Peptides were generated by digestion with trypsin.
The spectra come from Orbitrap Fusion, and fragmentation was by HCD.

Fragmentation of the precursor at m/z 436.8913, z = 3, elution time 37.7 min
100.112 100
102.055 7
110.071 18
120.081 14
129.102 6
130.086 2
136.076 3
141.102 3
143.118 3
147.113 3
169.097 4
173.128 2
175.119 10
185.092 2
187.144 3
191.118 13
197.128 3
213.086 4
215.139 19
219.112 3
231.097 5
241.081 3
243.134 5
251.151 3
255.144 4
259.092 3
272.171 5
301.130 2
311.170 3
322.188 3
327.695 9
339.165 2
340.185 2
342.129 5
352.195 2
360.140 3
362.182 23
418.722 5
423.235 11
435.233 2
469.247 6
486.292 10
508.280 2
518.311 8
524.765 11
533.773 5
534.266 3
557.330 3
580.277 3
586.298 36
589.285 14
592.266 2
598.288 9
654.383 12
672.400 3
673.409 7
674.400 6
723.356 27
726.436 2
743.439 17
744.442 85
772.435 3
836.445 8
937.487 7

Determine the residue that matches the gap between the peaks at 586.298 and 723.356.
Between the peaks lies a gap of 137.058, matching histidine (H), for which the residue mass is 137.059.

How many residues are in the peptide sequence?
A total of 10 residues.

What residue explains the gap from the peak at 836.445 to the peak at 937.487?
The residue mass of threonine (T) is 101.048, which matches the gap of 101.042.

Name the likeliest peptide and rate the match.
{"LEETLHYTFR": 0.99}

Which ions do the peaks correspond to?
586.298 → b5
723.356 → b6
362.182 → b6 2+
215.139 → a2
110.071 → Imm-H
120.081 → Imm-F
589.285 → y9-H2O 2+
423.235 → y3
524.765 → y8-H2O 2+
175.119 → y1
598.288 → y9 2+
836.445 → y6
102.055 → Imm-E
937.487 → y7
469.247 → y7 2+
243.134 → b2
533.773 → y8 2+
342.129 → internal-EET-H2O
418.722 → y6 2+
322.188 → y2
360.140 → internal-EET
136.076 → Imm-Y
352.195 → internal-TLH

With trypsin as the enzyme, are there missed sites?
No, none.

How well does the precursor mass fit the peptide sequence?
Error +0.8 ppm vs. calculated m/z 436.8909.

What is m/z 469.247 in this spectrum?
The peak at m/z 469.247 is y7 2+: the last 7 residues (TLHYTFR), charge 2+.

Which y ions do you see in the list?
y1, y2, y3, y6, y7, y8 and y9.